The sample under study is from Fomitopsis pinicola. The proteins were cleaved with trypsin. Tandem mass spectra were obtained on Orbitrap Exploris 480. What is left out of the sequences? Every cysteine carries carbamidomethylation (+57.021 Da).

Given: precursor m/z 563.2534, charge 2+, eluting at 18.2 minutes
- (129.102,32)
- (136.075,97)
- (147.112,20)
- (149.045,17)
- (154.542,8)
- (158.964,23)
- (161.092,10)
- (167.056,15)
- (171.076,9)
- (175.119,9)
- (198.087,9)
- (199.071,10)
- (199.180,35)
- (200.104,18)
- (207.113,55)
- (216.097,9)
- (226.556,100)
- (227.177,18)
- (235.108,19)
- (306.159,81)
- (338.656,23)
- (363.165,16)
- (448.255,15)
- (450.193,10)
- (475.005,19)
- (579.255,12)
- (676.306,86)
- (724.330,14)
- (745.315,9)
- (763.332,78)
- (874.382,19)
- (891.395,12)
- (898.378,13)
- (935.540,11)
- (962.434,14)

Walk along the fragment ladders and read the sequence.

With m/z 563.2534 and charge 2+, the precursor has a neutral mass of 1124.492 Da.

Here is the y series, read from the C-terminus and starting from water plus a proton (19.018):
y1 175.119: +156.101 = R
y2 306.159: +131.040 = M
y? 579.255: +273.096 = a gap that may be C(+57.02) + L/I, or S + W (this step gives no order)
y? 676.306: +97.051 = P
y? 763.332: +87.026 = S
y? 891.395: +128.063 = Q
y? 962.434: +71.039 = A
Delta (MH+ - last y): 163.07 = Y

b series read N-terminus first; origin at a proton (1.007):
b2 235.108: +234.101 = a gap that may be A + Y, or F + S, or H + P (this step gives no order)
b3 363.165: +128.057 = Q
b4 450.193: +87.028 = S

These steps get as far as YAQSP[273.096]MR, leaving the gaps open.

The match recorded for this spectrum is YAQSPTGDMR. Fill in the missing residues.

273.096 = TGD (calculated 273.096)
Calculated mass 1124.492 Da; observed 1124.492 Da.

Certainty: confident
Marked peaks:
136.08 imm(Y)
175.12 y1
198.09 int QS-18
200.10 int AQ
207.11 a2
216.10 int QS
235.11 b2
306.16 y2
338.66 y6^2
363.17 b3
450.19 b4
579.26 y5
676.31 y6
763.33 y7
891.40 y8
962.43 y9